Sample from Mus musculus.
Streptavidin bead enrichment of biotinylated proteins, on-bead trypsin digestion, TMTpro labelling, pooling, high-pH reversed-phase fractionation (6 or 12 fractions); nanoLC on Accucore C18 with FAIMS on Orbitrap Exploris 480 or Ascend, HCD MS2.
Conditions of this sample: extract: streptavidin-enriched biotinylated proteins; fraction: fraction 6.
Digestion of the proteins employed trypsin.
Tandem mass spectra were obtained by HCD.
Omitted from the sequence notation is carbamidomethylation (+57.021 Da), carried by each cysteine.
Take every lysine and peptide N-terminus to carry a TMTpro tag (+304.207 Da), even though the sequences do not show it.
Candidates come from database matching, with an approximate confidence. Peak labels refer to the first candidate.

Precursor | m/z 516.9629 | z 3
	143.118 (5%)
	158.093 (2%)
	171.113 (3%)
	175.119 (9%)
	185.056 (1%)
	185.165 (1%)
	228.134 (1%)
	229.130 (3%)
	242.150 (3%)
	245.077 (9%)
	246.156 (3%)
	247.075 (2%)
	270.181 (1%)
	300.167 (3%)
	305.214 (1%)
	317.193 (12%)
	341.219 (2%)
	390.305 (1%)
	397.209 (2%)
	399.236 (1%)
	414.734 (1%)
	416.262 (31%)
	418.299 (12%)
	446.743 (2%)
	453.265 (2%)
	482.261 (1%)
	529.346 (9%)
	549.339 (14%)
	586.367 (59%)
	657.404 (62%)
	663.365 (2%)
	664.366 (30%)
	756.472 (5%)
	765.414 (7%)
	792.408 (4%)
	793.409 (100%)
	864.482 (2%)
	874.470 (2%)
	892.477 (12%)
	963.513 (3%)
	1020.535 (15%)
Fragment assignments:
- b4, 793.409
- y7, 657.404
- y6, 586.367
- y4, 416.262
- b3, 664.366
- b7, 1020.535
- b2, 549.339
- b5, 892.477
- b1, 418.299
- y3, 317.193
- y1, 175.119
- DE internal, 245.077
- y5, 529.346
- a4, 765.414
- y8, 756.472
- VA-CO internal, 143.118
- y3-NH3, 300.167
- y2, 246.156
- VA internal, 171.113
- b6, 963.513
- y2-NH3, 229.130
- AGI internal, 242.150
- VAGI internal, 341.219
- a5, 864.482
- MD internal, 247.075
- y1-NH3, 158.093
- b5-H2O, 874.470
- a1, 390.305
- y4-NH3, 399.236
- intact tag, 305.214
- GIV internal, 270.181
- VAG internal, 228.134
Match: LMDEVAGIVAAR
Probability: 0.99
PTMs: only the fixed ones
Chemical formula: C61[13C]7H118N16[15N]2O20S
Monoisotopic mass: 1547.8666 Da
Precursor mass error: +0.2 ppm
Intensity explained: 96%
Backbone bonds with an ion: 11 of 11
Organism: Mus musculus
Neutral mass: 1547.867 Da